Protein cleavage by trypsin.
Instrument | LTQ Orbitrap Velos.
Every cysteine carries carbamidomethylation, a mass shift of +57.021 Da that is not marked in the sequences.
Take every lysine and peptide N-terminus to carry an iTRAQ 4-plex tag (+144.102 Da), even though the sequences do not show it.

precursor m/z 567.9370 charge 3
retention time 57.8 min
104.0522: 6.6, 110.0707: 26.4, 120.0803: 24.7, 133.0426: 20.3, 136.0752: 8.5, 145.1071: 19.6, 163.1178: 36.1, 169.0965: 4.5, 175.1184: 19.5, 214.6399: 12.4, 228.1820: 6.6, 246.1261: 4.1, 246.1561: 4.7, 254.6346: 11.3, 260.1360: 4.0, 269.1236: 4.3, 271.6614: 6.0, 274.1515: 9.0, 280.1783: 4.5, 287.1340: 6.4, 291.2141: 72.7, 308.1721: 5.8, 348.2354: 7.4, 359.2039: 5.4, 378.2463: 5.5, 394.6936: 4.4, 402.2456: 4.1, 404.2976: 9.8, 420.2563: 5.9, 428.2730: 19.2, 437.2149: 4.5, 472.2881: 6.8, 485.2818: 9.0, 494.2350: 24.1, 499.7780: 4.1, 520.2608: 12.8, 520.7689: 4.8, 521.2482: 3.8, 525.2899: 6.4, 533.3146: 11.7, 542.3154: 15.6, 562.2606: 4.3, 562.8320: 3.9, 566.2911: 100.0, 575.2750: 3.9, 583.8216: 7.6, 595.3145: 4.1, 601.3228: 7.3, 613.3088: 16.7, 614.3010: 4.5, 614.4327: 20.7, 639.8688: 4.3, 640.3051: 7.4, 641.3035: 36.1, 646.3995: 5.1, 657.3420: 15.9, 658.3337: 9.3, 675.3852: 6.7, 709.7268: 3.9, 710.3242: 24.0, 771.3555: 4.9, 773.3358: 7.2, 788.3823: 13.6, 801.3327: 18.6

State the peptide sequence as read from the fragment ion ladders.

The precursor appears at m/z 567.9370 with charge 3+; its neutral mass is 1700.789 Da.

Series: y; read from: C-terminus; start: water plus a proton (19.018):
y1 291.2141: +272.1963 = K(+144.10)
y2 428.2730: +137.0589 = H
y3 542.3154: +114.0424 = N
y4 657.3420: +115.0266 = D
y5 788.3823: +131.0403 = M
What remains between the final y ion and the whole peptide (MH+)? 913.41 = an open gap

b ladder as read from the N-terminus, with a proton (1.007) as the base:
b1 274.1515: +273.1442 = E with the terminal +144.10
b2 437.2149: +163.0634 = Y
b3 494.2350: +57.0201 = G
b4 641.3035: +147.0685 = F
b5 801.3327: +160.0292 = C(+57.02)

Across the two ladders, b 801.3327 to the complement of y 788.3823: 113.09 = L/I

The spectrum is assigned to EYGFCIMDNHK, calculated mass 1700.789 Da. The ladders do not distinguish L from I.

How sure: very strong
Annotated peaks:
mz,ion
291.21,y1
641.30,b4
110.07,Imm-H
120.08,Imm-F
494.24,b3
133.04,Imm-C(cam)
145.11,intact tag
428.27,y2
801.33,b5
613.31,a4
657.34,y4
542.32,y3
788.38,y5
214.64,y2++
274.15,b1
136.08,Imm-Y
773.34,a5
104.05,Imm-M
525.29,y3-NH3
271.66,y3++
771.36,y5-NH3
246.16,a1
437.21,b2
394.69,y5++
562.26,precursor-NH3+++